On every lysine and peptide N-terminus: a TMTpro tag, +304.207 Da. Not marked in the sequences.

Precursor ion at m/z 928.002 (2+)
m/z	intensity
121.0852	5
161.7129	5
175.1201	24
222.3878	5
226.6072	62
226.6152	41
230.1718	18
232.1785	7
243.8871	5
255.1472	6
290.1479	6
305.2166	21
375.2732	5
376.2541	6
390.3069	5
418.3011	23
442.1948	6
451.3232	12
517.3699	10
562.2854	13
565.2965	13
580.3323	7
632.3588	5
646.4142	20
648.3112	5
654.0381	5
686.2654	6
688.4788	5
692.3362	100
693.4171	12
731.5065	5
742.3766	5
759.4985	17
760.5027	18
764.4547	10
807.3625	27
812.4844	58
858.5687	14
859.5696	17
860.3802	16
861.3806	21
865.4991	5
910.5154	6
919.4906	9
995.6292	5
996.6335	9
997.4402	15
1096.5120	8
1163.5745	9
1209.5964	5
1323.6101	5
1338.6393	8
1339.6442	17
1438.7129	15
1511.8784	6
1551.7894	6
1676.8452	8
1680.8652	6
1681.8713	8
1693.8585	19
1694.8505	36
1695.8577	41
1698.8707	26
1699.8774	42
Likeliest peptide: LVEIVHPSQEEDR
Estimated probability: 99%
Backbone bonds with an ion: 8 of 12 | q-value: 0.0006 | Stretches of unproven order: P7-E11
Peak annotations: 175.1201 -> y1+; 290.1479 -> y2+; 860.3802 -> y7+; 997.4402 -> y8+; 1096.5120 -> y9+; 1209.5964 -> y10+; 1338.6393 -> y11+; 418.3011 -> b1+; 517.3699 -> b2+; 646.4142 -> b3+; 759.4985 -> b4+; 858.5687 -> b5+; 995.6292 -> b6+; 390.3069 -> a1+; 731.5065 -> a4+; 919.4906 -> prec-NH3++; 305.2166 -> cleaved tag

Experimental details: Sample source (organism): Mus musculus. The sample: run type: fraction series; material: neocortex; fraction: basic pH fraction 64. The proteins were cleaved with trypsin. Instrument = Orbitrap Exploris 480; fragmentation = HCD.